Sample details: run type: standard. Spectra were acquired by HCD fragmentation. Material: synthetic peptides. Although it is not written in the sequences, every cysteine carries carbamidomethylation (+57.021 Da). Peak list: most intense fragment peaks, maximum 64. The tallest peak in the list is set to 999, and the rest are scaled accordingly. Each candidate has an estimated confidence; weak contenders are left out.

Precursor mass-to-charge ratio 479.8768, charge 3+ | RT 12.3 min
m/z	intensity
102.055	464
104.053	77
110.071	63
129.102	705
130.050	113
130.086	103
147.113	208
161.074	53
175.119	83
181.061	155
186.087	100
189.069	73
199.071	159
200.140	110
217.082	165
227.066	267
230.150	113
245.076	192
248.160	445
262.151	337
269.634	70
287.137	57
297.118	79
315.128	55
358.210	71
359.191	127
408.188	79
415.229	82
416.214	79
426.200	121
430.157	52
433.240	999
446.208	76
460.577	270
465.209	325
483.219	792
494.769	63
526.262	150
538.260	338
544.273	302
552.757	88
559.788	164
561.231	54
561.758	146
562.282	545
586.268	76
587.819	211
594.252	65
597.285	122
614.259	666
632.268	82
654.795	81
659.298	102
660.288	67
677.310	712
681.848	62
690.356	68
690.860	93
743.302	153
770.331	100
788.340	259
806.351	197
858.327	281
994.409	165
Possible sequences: {"EDAKGMEDEGQTK": 0.99}
PTMs: none; Chemical formula: C56H92N16O26S; Monoisotopic mass: 1436.6089 Da; Error: -0.3 ppm; Backbone bonds with an ion: 10 of 12; Order not shown by the fragments: G5-M6, G10-Q11
Fragment annotation:
  102.055 a1
  104.053 Imm-M
  129.102 y1-18
  130.086 y1-17
  147.113 y1
  161.074 GM-28 internal
  186.087 GQ internal
  189.069 GM internal
  200.140 AK internal
  217.082 a2
  227.066 b2-18
  230.150 y2-18
  245.076 b2
  248.160 y2
  287.137 GQT internal
  297.118 EGQ-18 internal
  315.128 EGQ internal
  358.210 y3-18
  359.191 y3-17
  415.229 y4-18
  416.214 y4-17
  426.200 b4-18
  430.157 b8-17^2
  433.240 y4
  446.208 KGME internal
  483.219 b5-18
  544.273 y5-18
  552.757 y10-18^2
  561.758 y10^2
  562.282 y5
  614.259 b6-18
  632.268 b6
  654.795 y12^2
  659.298 y6-18
  660.288 y6-17
  677.310 y6
  743.302 b7-18
  788.340 y7-18
  806.351 y7
  858.327 b8-18
  994.409 y9